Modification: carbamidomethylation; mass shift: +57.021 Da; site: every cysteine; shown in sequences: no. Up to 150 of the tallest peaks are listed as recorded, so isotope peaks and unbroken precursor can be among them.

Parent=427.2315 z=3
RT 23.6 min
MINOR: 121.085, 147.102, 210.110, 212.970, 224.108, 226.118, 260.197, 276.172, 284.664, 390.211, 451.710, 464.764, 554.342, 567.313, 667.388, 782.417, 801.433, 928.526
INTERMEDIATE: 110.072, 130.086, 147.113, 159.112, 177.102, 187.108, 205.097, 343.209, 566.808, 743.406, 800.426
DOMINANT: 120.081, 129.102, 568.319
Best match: FGFKGPDQQKK (99%)
Mods: none
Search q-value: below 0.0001
Neutral mass: 1278.673 Da
Order not fixed by the main ion series: P6-K10
Annotated peaks: immonium F at 120.081 | immonium F isotope at 121.085 | y1-H2O at 129.102 | y1-NH3 at 130.086 | y1 at 147.113 | a2 at 177.102 | b2 at 205.097 | FK internal at 276.172 | GFKG internal at 390.211 | y8++ at 464.764 | y10++ at 566.808 | y10++ isotope at 567.313 | y6 at 743.406 | y7-H2O at 782.417 | y7 at 800.426 | y7 isotope at 801.433 | y8 at 928.526

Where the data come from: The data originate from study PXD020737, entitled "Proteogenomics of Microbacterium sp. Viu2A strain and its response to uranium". Derived from Microbacterium sp. Proteins separated briefly by SDS-PAGE, excised as polyacrylamide bands, trypsin-digested; peptides analysed by nanoLC-MS/MS on a Q Exactive HF with a 180-min gradient. Sample details: strain: Viu2A. Protease used: trypsin. The mass spectrometer was Q Exactive HF.